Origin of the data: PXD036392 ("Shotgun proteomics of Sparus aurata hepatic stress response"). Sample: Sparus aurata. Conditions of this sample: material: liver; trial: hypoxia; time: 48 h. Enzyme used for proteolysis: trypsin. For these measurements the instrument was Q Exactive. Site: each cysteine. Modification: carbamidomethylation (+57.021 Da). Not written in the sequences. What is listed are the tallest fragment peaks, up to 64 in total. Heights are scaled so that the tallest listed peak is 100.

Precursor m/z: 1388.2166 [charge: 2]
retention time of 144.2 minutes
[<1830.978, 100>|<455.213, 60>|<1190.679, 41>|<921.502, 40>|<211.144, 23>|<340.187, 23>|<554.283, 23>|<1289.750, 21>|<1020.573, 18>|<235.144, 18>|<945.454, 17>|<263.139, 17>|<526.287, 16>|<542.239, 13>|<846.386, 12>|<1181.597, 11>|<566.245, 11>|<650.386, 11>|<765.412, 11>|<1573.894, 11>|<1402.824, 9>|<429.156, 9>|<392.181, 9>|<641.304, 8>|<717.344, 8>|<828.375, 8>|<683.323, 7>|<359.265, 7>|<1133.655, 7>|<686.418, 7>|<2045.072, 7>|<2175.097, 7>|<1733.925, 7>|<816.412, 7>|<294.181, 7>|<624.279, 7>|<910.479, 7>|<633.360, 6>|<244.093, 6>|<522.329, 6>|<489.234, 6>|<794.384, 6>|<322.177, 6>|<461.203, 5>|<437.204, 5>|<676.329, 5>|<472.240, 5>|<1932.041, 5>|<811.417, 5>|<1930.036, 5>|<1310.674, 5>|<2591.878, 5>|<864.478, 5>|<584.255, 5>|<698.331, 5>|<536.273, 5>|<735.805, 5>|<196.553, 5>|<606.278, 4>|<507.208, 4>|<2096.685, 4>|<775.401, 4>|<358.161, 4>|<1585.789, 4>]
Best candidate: YVEPIEDVPCGNIVGLVGVDQYLVK 99%
Modifications: only the fixed ones | Chemical formula: C126H199N29O39S | Matched intensity: 75% | Bonds covered: 19 of 24
Matched peaks: y3 = 359.265, y4 = 522.329, y5 = 650.386, y6 = 765.412, y7 = 864.478, y8 = 921.502, y9 = 1020.573, y10 = 1133.655, y11 = 1190.679, y12 = 1289.750, y13 = 1402.824, y15 = 1573.894, y16 = 1733.925, y17 = 1830.978, y18 = 1930.036, y19 = 2045.072, b2 = 263.139, b3 = 392.181, b4 = 489.234, b7 = 846.386, b8 = 945.454, y5-NH3 = 633.360, b7-H2O = 828.375, a2 = 235.144, PI internal = 211.144, DQ internal = 244.093, EPI-H2O internal = 322.177, EPI internal = 340.187, IED internal = 358.161, PCGN internal = 429.156, PIED internal = 455.213, PCGNI internal = 542.239, PIEDV internal = 554.283, PCGNIV internal = 641.304